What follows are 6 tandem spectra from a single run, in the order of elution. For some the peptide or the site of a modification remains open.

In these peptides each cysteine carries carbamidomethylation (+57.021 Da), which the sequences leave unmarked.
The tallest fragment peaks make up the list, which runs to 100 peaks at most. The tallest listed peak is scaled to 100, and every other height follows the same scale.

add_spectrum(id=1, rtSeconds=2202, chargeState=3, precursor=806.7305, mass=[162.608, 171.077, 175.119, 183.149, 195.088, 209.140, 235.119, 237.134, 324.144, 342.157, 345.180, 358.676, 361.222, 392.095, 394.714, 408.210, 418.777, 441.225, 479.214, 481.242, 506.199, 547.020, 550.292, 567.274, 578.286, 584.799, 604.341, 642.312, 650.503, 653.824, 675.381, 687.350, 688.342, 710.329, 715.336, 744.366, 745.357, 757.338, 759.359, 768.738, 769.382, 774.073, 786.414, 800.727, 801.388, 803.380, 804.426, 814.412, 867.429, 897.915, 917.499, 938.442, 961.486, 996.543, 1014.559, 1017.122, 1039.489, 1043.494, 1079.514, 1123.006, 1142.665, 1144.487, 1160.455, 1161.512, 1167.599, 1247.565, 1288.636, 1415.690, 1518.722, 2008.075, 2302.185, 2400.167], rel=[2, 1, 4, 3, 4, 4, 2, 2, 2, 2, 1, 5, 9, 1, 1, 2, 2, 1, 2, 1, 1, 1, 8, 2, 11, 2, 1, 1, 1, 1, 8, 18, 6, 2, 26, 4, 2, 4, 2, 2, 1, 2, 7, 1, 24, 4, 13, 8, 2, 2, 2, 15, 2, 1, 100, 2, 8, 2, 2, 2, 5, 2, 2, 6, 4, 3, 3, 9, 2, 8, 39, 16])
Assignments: 175.119 is y1 | 392.095 is b3-H2O | 604.341 is y6 | 653.824 is b12-H3PO4++ | 675.381 is y7 | 774.073 is prec-H3PO4+++ | 786.414 is y8-H2O | 800.727 is prec-H2O+++ | 804.426 is y8 | 917.499 is y9 | 996.543 is y10-H2O | 1014.559 is y10 | 1142.665 is y11 | 1160.455 is b10-NH3
Suggested sequence: QNS[+79.9663]PNANKENVKPIEASASIAR
Confidence: highly likely
Other contenders: none in contention
Molecular formula: C97H165N32O38P

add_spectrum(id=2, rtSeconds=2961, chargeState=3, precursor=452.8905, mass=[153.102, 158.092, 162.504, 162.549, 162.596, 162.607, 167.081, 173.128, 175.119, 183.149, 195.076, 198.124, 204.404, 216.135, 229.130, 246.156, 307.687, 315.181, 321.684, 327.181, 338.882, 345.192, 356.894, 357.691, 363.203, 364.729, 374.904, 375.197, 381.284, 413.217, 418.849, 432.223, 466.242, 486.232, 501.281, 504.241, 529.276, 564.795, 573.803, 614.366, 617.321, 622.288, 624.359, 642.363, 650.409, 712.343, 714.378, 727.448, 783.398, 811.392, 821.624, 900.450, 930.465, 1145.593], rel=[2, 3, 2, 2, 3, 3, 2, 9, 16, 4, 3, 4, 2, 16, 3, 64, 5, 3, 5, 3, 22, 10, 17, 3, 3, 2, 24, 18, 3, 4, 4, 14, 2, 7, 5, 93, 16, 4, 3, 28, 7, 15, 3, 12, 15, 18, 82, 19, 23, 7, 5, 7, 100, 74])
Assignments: 158.092 is y1-NH3 | 173.128 is a2 | 175.119 is y1 | 198.124 is int. SK-H2O | 216.135 is int. SK | 229.130 is y2-NH3 | 246.156 is y2 | 321.684 is b6-H3PO4++ | 345.192 is int. SKF-H2O | 357.691 is y6++ | 363.203 is int. SKF | 375.197 is y3 | 486.232 is y4-H2O | 504.241 is y4 | 617.321 is y5 | 622.288 is y10++ | 642.363 is b6-H3PO4 | 714.378 is y6 | 783.398 is y7-H3PO4 | 930.465 is y8-H3PO4 | 1145.593 is y10-H3PO4
Suggested sequence: ISKFS[+79.9663]PIEEAR
Confidence: almost certain
Other contenders: none in contention
Molecular formula: C57H94N15O21P

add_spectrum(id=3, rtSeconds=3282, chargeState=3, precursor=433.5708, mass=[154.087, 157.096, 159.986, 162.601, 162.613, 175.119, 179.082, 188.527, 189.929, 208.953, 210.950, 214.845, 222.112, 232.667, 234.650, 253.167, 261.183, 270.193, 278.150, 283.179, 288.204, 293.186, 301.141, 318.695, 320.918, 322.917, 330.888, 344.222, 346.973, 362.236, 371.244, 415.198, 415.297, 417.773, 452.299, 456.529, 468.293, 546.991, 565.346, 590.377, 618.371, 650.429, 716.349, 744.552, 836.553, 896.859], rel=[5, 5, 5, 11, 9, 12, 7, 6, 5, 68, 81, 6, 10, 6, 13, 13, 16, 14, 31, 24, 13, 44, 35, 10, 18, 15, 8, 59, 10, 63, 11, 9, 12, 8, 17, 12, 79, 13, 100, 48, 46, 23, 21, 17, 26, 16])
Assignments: 175.119 is y1 | 234.650 is y4++ | 253.167 is b2-NH3 | 270.193 is b2 | 283.179 is y5++ | 318.695 is b6-H3PO4++ | 371.244 is y3 | 452.299 is b4-H3PO4 | 468.293 is y4 | 565.346 is y5 | 716.349 is b6-H2O
Suggested sequence: LRLS[+79.9663]PSPPPVR
Confidence: highly likely
Other contenders: LRLSPS[+79.9663]PPPVR - less likely
Molecular formula: C55H96N17O17P

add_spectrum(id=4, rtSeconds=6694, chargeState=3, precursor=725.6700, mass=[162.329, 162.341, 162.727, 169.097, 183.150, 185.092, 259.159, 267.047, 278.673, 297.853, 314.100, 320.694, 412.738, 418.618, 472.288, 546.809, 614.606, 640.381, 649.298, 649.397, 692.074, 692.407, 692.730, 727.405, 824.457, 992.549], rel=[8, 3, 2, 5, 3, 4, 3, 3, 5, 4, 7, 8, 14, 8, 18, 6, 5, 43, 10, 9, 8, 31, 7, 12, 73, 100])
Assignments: 169.097 is int. PA | 185.092 is int. PS | 320.694 is y6++ | 412.738 is y8++ | 472.288 is y4 | 640.381 is y6 | 727.405 is y7 | 824.457 is y8 | 992.549 is y10
Suggested sequence: SASDNALDES[+79.9663]LPAPSPAPSLR
Confidence: about even
Other contenders: S[+79.9663]ASDNALDESLPAPSPAPSLR - less likely; SAS[+79.9663]DNALDESLPAPSPAPSLR - less likely

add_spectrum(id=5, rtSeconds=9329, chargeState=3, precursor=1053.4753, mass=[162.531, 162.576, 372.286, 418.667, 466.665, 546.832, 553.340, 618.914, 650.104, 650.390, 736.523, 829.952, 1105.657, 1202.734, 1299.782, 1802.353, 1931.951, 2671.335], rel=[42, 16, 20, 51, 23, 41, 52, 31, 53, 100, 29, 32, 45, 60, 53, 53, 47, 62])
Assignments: 553.340 is y11++ | 650.390 is y13++ | 1105.657 is y11 | 1202.734 is y12 | 1299.782 is y13
Suggested sequence: S[+79.9663]CARS[+79.9663]EISLDGFSECPPPPVPVVLTGAR
Confidence: less likely
Other contenders: S[+79.9663]CARSEIS[+79.9663]LDGFSECPPPPVPVVLTGAR - less likely; S[+79.9663]CARSEISLDGFS[+79.9663]ECPPPPVPVVLTGAR - less likely; SCARS[+79.9663]EIS[+79.9663]LDGFSECPPPPVPVVLTGAR - less likely

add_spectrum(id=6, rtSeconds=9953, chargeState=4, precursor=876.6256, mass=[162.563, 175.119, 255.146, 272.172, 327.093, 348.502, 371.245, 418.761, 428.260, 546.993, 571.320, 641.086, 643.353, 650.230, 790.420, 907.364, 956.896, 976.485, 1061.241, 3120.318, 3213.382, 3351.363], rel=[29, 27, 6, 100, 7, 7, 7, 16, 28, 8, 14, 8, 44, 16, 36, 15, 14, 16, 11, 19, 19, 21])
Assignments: no assignments
Suggested sequence: unidentified

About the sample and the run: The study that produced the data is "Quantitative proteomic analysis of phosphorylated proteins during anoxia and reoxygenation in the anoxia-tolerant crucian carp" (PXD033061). The material is from Carassius carassius. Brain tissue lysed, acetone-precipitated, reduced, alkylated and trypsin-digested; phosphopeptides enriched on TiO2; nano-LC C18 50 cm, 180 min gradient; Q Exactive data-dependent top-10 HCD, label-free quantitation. Sample conditions: material: brain; extract: phosphopeptides (TiO2 enrichment). The proteins were cleaved with trypsin. Note that the instrument was Q Exactive.